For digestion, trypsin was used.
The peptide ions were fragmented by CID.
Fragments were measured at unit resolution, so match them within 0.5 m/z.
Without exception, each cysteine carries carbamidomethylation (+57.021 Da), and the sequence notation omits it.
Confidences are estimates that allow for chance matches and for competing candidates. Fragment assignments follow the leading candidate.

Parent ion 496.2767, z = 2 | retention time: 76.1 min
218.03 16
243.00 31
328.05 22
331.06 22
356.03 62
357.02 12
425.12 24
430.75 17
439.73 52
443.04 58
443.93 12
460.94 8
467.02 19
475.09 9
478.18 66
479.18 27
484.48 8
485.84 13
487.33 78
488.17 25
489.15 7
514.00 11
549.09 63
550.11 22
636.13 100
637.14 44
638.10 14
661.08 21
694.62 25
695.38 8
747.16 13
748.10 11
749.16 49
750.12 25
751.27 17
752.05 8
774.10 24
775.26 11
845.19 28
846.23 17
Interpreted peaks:
218.03,y(2) +AK
331.06,y(3) +L
478.18,y(4) +F
549.09,y(5) +A
636.13,y(6) +S
749.16,y(7) +L
439.73,y(8)++ +E
243.00,b(2) +(ac)-AE
356.03,b(3) +L
443.04,b(4) +S
514.00,b(5) +A
661.08,b(6) +F
774.10,b(7) +L
845.19,b(8) +A
328.05,a(3)
487.33,p-H2O++
357.02,b(3) 13C
443.93,b(4) 13C
479.18,y(4) 13C
550.11,y(5) 13C
637.14,y(6) 13C
750.12,y(7) 13C
775.26,b(7) 13C
846.23,b(8) 13C
Peptide: (ac)-AELSAFLAK
ID confidence: almost certain
Could also be: none close
Modifications: acetylation on the N-terminus | Chemical formula: C46H74N10O14 | Calculated mass: 990.5386 Da | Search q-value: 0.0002 | Stretches of unproven order: none